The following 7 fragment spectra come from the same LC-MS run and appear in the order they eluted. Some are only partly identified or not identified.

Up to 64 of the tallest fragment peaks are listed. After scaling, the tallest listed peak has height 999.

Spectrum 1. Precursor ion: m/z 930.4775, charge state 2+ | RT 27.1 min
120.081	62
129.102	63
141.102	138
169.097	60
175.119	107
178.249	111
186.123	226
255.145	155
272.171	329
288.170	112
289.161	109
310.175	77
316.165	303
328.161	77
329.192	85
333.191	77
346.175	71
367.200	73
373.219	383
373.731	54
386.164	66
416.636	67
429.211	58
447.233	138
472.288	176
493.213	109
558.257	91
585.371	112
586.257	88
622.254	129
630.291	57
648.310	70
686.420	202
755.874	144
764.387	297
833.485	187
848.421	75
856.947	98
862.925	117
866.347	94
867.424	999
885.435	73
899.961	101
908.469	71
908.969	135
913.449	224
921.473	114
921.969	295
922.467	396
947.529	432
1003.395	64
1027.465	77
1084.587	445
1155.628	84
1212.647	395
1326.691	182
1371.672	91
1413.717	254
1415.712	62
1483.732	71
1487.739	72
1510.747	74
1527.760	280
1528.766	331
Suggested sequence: FK(+57.02)NSNGAHNFTIVTPR
Chance of being right: 0.70
Peak assignments: immonium F (120.081); y1 (175.119); y2-NH3 (255.145); y2 (272.171); b2-NH3 (316.165); b2 (333.191); y3 (373.219); b3 (447.233); y4 (472.288); y5 (585.371); b5 (648.310); y6 (686.420); y14-NH3²⁺ (755.874); y14²⁺ (764.387); y7 (833.485); y15²⁺ (856.947); prec-H2O²⁺ (921.473); prec-NH3²⁺ (921.969); prec-NH3²⁺ M+1 (922.467); y8 (947.529); b9 (1027.465); y9 (1084.587); y10 (1155.628); y11 (1212.647); y12 (1326.691); y13 (1413.717); b13 (1487.739); y14-NH3 (1510.747); y14 (1527.760); y14 M+1 (1528.766)

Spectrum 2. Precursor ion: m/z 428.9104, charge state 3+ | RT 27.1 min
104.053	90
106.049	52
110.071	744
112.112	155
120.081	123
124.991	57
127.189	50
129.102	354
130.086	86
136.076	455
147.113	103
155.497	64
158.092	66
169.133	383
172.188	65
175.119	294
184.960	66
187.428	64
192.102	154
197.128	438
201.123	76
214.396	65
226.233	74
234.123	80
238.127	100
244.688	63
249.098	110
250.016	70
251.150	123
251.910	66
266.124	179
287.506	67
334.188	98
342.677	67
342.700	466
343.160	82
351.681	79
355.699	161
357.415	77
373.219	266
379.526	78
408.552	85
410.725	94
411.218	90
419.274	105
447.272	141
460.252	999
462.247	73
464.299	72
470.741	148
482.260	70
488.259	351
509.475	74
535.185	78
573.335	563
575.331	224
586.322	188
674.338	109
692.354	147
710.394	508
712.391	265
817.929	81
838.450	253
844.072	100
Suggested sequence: (+26.02)-IGLHQHLSPTR
Chance of being right: 0.75
Peak assignments: immonium H (110.071); a1 (112.112); y1-NH3 (158.092); a2 (169.133); y1 (175.119); b2 (197.128); internal LS (201.123); internal LH (251.150); internal HQ (266.124); y6²⁺ (355.699); y3 (373.219); y7-H2O²⁺ (410.725); y7-NH3²⁺ (411.218); a4 (419.274); b4 (447.272); y4 (460.252); y8²⁺ (488.259); y5 (573.335); b5 (575.331); y6 (710.394); b6 (712.391); y7 (838.450)

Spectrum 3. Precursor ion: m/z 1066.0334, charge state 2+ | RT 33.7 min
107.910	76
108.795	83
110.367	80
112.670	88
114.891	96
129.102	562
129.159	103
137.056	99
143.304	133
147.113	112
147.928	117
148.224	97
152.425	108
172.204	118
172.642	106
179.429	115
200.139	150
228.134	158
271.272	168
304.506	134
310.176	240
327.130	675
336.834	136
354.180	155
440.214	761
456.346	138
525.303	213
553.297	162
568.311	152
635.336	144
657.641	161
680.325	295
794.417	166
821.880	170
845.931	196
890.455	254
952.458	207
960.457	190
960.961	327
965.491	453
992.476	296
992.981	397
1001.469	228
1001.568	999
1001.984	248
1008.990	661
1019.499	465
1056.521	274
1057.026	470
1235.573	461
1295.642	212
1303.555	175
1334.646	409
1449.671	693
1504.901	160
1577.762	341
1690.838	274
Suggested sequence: IPNDLKDVTDEERETIDK at M+1
Chance of being right: 0.99
Peak assignments: y1-H2O (129.102); y1 (147.113); internal PND (327.130); b4 (440.214); a5 (525.303); b5 (553.297); internal PNDLK (568.311); y14²⁺ (845.931); y7 (890.455); y16²⁺ (960.457); y16²⁺ M+1 (960.961); b17²⁺ (992.476); b17²⁺ M+1 (992.981); y17²⁺ (1008.990); y8 (1019.499); prec-H2O²⁺ (1056.521); prec-NH3²⁺ (1057.026); y10 (1235.573); y11 (1334.646); y12 (1449.671); y13 (1577.762); y14 (1690.838)

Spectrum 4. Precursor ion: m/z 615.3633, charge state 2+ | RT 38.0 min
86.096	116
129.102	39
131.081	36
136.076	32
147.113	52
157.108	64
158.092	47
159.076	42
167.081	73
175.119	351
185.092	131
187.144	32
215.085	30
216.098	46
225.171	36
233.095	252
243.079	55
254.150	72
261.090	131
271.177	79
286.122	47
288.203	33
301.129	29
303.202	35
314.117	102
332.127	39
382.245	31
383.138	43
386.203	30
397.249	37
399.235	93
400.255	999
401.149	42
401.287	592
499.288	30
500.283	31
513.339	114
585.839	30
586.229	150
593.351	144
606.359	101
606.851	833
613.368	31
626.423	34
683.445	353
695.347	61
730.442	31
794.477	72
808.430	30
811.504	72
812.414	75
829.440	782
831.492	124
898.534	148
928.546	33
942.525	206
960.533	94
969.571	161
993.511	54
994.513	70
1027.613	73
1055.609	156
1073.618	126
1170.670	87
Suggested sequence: RIETIE(+14.02)VSLR
Chance of being right: 0.85
Peak assignments: immonium L/I (86.096); y1-H2O (157.108); y1-NH3 (158.092); y1 (175.119); y2-NH3 (271.177); y2 (288.203); b3 (399.235); b4 (500.283); prec-H2O²⁺ (606.359); prec-NH3²⁺ (606.851); b5 (613.368); y6 (730.442); y7 (831.492); b8 (942.525); y8 (960.533); a9 (1027.613); b9 (1055.609); y9 (1073.618)

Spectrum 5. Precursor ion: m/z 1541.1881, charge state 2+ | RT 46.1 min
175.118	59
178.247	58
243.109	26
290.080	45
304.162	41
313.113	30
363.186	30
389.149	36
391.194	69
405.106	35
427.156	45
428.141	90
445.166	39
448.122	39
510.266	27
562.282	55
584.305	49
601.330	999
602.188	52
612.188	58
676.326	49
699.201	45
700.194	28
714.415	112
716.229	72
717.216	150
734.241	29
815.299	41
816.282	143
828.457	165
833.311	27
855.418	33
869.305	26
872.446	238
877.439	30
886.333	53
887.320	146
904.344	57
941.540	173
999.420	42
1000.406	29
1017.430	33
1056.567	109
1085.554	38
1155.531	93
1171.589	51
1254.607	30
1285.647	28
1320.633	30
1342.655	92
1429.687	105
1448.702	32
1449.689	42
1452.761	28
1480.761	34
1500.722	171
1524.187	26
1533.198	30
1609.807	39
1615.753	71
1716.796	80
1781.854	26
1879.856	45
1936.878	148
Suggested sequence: not identified

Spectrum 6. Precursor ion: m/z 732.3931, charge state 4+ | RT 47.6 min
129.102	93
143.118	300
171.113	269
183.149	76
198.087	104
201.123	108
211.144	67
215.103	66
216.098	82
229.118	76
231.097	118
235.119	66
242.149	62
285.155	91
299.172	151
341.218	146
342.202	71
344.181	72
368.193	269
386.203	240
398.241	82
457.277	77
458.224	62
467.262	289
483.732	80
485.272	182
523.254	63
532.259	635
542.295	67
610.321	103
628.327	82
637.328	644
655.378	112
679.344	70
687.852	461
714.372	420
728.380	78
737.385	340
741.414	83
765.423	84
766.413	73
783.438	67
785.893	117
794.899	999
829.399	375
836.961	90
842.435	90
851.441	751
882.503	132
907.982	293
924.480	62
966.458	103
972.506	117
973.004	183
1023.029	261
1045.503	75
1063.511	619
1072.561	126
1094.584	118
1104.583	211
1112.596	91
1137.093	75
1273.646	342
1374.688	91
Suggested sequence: AVNTVGIQVTEIIDVTPLPHN(+0.98)GC(+57.02)RPPK
Chance of being right: 0.99
Peak assignments: y1-H2O (129.102); a2 (143.118); b2 (171.113); internal PL-CO (183.149); internal NT-H2O (198.087); internal TV (201.123); internal PL (211.144); internal DV (215.103); internal NT (216.098); internal ID (229.118); internal TE (231.097); internal PH (235.119); internal IQ (242.149); b3 (285.155); internal GIQ (299.172); y3 (341.218); internal IID (342.202); internal TEI (344.181); b4-H2O (368.193); b4 (386.203); internal VGIQ (398.241); a5 (457.277); internal QVTE (458.224); b5-H2O (467.262); y8²⁺ (483.732); b5 (485.272); y9²⁺ (532.259); b6 (542.295); y11²⁺ (637.328); b7 (655.378); y12-NH3²⁺ (679.344); y12²⁺ (687.852); y6 (714.372); y13-H2O²⁺ (728.380); y13²⁺ (737.385); b8-H2O (765.423); b8-NH3 (766.413); b8 (783.438); y14-H2O²⁺ (785.893); y14²⁺ (794.899); y7 (829.399); y15-H2O²⁺ (842.435); y15²⁺ (851.441); b9 (882.503); y16²⁺ (907.982); y8 (966.458); y17²⁺ (972.506); y17²⁺ M+1 (973.004); y18²⁺ (1023.029); y9 (1063.511); y19²⁺ (1072.561); b11-H2O (1094.584); b11 (1112.596); y11 (1273.646); y12 (1374.688)

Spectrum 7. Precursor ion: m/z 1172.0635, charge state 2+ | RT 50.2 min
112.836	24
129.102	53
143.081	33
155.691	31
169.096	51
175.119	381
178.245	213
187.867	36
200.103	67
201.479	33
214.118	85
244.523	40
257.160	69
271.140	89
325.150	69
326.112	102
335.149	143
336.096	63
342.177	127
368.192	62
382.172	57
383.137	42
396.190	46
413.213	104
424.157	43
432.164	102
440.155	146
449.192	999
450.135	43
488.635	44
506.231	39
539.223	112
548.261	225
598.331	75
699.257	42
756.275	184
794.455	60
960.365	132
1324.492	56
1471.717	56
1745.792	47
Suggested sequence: AAAQAGKPVLLDFTGFGC(+47.98)VNC(+57.02)R
Chance of being right: 0.90
Peak assignments: b2 (143.081); y1 (175.119); internal AQ (200.103); b3 (214.118); internal AGK (257.160); internal AAQ (271.140); b4-NH3 (325.150); y2 (335.149); b4 (342.177); b5-NH3 (396.190); b5 (413.213); y3-NH3 (432.164); y3 (449.192); y4 (548.261); b7 (598.331); y5 (699.257); y6 (756.275); b9 (794.455); y8 (960.365); y15 (1745.792)

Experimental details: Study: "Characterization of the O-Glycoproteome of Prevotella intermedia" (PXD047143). Source organism: Prevotella intermedia ATCC 25611 = DSM 20706. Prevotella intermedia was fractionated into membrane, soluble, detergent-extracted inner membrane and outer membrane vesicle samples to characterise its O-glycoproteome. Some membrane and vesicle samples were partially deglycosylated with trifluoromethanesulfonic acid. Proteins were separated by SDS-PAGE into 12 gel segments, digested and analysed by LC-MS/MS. Recorded for this sample: strain: ATCC 25611. Digestion: trypsin. Instrument: Orbitrap Fusion Lumos.